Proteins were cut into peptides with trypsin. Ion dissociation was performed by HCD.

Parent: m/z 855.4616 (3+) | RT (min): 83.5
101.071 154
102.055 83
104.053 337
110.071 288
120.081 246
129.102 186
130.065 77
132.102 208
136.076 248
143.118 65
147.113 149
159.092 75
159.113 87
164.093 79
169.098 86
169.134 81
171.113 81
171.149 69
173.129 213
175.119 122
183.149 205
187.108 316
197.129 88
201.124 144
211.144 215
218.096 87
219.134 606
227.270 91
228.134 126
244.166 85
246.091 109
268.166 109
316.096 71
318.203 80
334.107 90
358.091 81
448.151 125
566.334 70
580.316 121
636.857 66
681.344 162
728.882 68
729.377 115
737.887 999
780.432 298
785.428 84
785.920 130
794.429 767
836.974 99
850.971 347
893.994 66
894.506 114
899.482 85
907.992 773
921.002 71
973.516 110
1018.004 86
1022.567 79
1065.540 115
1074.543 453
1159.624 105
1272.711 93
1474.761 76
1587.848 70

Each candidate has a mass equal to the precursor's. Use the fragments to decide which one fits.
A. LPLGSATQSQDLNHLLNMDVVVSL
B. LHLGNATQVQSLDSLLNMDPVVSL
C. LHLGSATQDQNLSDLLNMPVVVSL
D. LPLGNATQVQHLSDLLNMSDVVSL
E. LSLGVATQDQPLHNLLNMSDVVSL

Pick D, LPLGNATQVQHLSDLLNMSDVVSL.

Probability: 90%
Labelled peaks: 132.102 is y1, 219.134 is y2, 318.203 is y3, 211.144 is b2, 566.334 is b6, 894.506 is b9, 1022.567 is b10, 1159.624 is b11, 580.316 is b11(2+), 1272.711 is b12, 636.857 is b12(2+), 1474.761 is b14, 737.887 is b14(2+), 1587.848 is b15, 794.429 is b15(2+), 850.971 is b16(2+), 907.992 is b17(2+), 973.516 is b18(2+), 1074.543 is b20(2+), 201.124 is y2-H2O, 728.882 is b14-H2O(2+), 729.377 is b14-NH3(2+), 785.428 is b15-H2O(2+), 785.920 is b15-NH3(2+), 899.482 is b17-NH3(2+), 1065.540 is b20-H2O(2+), 183.149 is a2, 143.118 is internal-LG-CO, 159.113 is internal-VS-CO, 169.098 is internal-VS-H2O, 171.113 is internal-LG, 187.108 is internal-VS, 218.096 is internal-NM-CO, 228.134 is internal-QV, 246.091 is internal-NM, 268.166 is internal-PLG, 316.096 is internal-MSD-H2O, 334.107 is internal-MSD, 448.151 is internal-NMSD, 101.071 is immonium Q, 104.053 is immonium M, 110.071 is immonium H